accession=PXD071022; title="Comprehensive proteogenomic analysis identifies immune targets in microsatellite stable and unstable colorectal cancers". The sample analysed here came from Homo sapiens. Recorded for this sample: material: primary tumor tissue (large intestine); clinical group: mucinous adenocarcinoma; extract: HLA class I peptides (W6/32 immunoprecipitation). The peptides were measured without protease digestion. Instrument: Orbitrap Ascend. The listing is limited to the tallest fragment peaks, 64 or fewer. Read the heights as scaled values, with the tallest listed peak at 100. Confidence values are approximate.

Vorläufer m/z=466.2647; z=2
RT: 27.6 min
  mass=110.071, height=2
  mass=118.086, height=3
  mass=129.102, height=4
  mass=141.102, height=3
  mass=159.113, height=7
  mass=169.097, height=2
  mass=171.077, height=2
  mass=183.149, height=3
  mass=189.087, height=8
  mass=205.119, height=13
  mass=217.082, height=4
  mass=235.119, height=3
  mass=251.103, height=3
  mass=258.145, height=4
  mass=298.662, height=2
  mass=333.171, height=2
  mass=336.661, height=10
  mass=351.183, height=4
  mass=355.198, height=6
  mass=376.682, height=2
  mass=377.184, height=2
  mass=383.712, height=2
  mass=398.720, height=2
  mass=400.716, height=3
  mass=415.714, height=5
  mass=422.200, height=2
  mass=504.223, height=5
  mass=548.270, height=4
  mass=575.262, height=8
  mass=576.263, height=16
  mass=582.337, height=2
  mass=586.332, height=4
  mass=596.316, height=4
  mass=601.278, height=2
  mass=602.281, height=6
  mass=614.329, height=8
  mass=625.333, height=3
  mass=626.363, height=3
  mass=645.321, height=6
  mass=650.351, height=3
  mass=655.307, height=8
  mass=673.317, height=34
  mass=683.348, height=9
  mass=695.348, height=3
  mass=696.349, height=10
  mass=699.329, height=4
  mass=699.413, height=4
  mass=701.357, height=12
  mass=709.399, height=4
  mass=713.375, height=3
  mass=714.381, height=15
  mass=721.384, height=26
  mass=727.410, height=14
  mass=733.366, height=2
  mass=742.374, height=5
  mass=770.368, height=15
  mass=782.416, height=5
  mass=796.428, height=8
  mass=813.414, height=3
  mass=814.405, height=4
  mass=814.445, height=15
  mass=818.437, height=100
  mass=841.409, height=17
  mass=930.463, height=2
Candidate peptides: {"LPARSTTSV": "99%"}
PTMs: none; Precursor error: +1.5 ppm; Intensity explained: 45%; Bond coverage: 6 of 8; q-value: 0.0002; From protein: Mucin-12 (MUC12, Q9UKN1); Observed mass: 930.515 Da
Ion assignments:
  mass=110.071, height=2 = n/a
  mass=118.086, height=3 = y1+
  mass=129.102, height=4 = n/a
  mass=141.102, height=3 = internal-PA-CO
  mass=159.113, height=7 = n/a
  mass=169.097, height=2 = internal-PA
  mass=171.077, height=2 = internal-ST-H2O
  mass=183.149, height=3 = a2+
  mass=189.087, height=8 = internal-ST
  mass=205.119, height=13 = y2+
  mass=217.082, height=4 = n/a
  mass=235.119, height=3 = n/a
  mass=251.103, height=3 = n/a
  mass=258.145, height=4 = n/a
  mass=298.662, height=2 = n/a
  mass=333.171, height=2 = n/a
  mass=336.661, height=10 = n/a
  mass=351.183, height=4 = n/a
  mass=355.198, height=6 = n/a
  mass=376.682, height=2 = n/a
  mass=377.184, height=2 = n/a
  mass=383.712, height=2 = n/a
  mass=398.720, height=2 = b8-H2O++
  mass=400.716, height=3 = y8-H2O++
  mass=415.714, height=5 = n/a
  mass=422.200, height=2 = n/a
  mass=504.223, height=5 = n/a
  mass=548.270, height=4 = n/a
  mass=575.262, height=8 = n/a
  mass=576.263, height=16 = n/a
  mass=582.337, height=2 = n/a
  mass=586.332, height=4 = n/a
  mass=596.316, height=4 = n/a
  mass=601.278, height=2 = n/a
  mass=602.281, height=6 = n/a
  mass=614.329, height=8 = internal-PARSTT
  mass=625.333, height=3 = n/a
  mass=626.363, height=3 = b6+
  mass=645.321, height=6 = n/a
  mass=650.351, height=3 = y6+
  mass=655.307, height=8 = n/a
  mass=673.317, height=34 = n/a
  mass=683.348, height=9 = n/a
  mass=695.348, height=3 = n/a
  mass=696.349, height=10 = n/a
  mass=699.329, height=4 = n/a
  mass=699.413, height=4 = a7+
  mass=701.357, height=12 = n/a
  mass=709.399, height=4 = b7-H2O+
  mass=713.375, height=3 = n/a
  mass=714.381, height=15 = n/a
  mass=721.384, height=26 = y7+
  mass=727.410, height=14 = b7+
  mass=733.366, height=2 = n/a
  mass=742.374, height=5 = n/a
  mass=770.368, height=15 = n/a
  mass=782.416, height=5 = n/a
  mass=796.428, height=8 = b8-H2O+
  mass=813.414, height=3 = n/a
  mass=814.405, height=4 = n/a
  mass=814.445, height=15 = b8+
  mass=818.437, height=100 = y8+
  mass=841.409, height=17 = n/a
  mass=930.463, height=2 = n/a
Probably co-isolated: SEMRAPPAA, charge 2, m/z 465.23; its peaks: b2+ 217.08, y3+ 258.15, y4+ 355.20, b4+ 504.22, b5+ 575.26, y6+ 582.34, y7+ 713.38